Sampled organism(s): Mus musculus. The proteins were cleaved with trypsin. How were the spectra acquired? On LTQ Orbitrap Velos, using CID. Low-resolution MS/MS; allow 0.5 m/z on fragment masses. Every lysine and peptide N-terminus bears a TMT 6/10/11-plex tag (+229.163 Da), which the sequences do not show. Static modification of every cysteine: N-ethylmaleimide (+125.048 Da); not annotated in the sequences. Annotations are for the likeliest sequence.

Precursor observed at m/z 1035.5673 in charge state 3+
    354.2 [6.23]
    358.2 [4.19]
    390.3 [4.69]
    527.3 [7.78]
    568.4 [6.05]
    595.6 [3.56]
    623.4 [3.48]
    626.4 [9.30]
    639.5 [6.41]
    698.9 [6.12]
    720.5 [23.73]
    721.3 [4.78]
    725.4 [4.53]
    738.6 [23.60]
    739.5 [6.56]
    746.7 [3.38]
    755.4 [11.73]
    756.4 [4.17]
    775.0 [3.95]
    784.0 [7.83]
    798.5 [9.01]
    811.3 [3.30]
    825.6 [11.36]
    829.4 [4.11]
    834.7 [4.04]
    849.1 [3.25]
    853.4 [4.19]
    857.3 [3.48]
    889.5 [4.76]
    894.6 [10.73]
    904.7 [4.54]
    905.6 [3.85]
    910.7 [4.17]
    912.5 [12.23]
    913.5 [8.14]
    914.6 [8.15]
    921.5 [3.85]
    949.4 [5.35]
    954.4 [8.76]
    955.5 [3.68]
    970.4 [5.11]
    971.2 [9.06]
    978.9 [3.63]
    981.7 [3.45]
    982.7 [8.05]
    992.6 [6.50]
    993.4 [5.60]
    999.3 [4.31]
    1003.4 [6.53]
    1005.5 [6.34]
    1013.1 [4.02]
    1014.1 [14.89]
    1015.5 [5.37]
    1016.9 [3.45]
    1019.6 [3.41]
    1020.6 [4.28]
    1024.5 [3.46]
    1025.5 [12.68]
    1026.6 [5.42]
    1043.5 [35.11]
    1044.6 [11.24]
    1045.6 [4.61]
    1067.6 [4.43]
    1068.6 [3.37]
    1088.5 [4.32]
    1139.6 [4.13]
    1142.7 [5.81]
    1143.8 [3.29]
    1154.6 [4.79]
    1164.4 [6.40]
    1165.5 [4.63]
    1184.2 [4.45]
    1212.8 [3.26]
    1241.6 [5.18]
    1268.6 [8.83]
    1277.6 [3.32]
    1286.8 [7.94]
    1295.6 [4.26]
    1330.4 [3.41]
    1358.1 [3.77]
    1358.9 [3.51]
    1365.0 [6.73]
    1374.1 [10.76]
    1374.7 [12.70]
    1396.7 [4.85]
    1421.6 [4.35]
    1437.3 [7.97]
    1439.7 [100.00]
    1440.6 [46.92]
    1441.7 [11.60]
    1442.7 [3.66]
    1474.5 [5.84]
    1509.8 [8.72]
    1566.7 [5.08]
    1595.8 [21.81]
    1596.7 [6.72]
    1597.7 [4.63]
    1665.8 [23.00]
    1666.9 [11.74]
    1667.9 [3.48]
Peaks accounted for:
1439.7: y14
1440.6: y14 iso1
1043.5: b8
720.5: y14^2 or b5-H2O
738.6: b5
1665.8: b14
1595.8: y16
1025.5: b8-H2O
912.5: b7
1666.9: b14 iso1
825.6: b6
1044.6: b8 iso1
1374.1: y27^2
626.4: y6
798.5: y16^2
1268.6: b10
954.4: y9
1509.8: b12
913.5: b7 iso1
1437.3: b26^2
527.3: y5
1596.7: y16 iso1
739.5: b5 iso1
639.5: b4
568.4: b3
1026.6: b8-H2O iso1
1241.6: y12
1566.7: b13
1396.7: b11
1154.6: y11
390.3: y4
725.4: y7
1184.2: y23^2
1067.6: y10
358.2: b1
853.4: y8
955.5: y9 iso1
1019.6: b18^2
1068.6: y10 iso1
What it could be:
1. QPIAVSSMPQQIGVPTSSLTQVVHSAGR	secure
Calculated monoisotopic mass: 3103.6651 Da | Mass error: +4.8 ppm | Protein: Serine/threonine-protein kinase WNK1 (Wnk1, P83741) | Order taken from the database: P2-I3, P9-Q10, P15-T16, S25-A26, G27-R28